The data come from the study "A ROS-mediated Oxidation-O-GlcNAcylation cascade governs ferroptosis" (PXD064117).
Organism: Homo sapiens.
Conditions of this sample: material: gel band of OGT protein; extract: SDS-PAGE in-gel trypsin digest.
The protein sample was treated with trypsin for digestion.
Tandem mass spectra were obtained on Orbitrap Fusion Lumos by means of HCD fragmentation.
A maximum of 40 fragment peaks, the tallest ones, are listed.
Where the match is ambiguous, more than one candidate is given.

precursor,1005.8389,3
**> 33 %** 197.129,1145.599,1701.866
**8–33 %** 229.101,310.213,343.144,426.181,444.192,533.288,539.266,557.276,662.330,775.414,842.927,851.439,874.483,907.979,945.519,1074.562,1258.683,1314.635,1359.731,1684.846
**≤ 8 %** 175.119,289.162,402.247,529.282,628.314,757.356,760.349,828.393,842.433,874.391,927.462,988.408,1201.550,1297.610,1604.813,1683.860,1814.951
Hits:
  ADSSNTALNMPVIPMNTIAEAVIEMINR, 0.99
Mods: none | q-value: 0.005 | Neutral mass: 3014.495 Da | Cleavage: one end was not made by the enzyme
Fragment annotation:
175.119 → y1
197.129 → PV internal
229.101 → MP internal
289.162 → y2
310.213 → PVI internal
343.144 → NMP internal
402.247 → y3
444.192 → PMNT internal
533.288 → y4
557.276 → PMNTI internal
628.314 → PMNTIA internal
662.330 → y5
760.349 → b8
775.414 → y6
842.433 → y15-H2O^2
842.927 → y15-NH3^2
851.439 → y15^2
874.391 → b9
874.483 → y7
907.979 → y16^2
945.519 → y8
988.408 → b10-NH3
1074.562 → y9
1145.599 → y10
1201.550 → b12
1258.683 → y11
1297.610 → b13-NH3
1314.635 → b13
1359.731 → y12
1604.813 → y14
1683.860 → y15-H2O
1684.846 → y15-NH3
1701.866 → y15
1814.951 → y16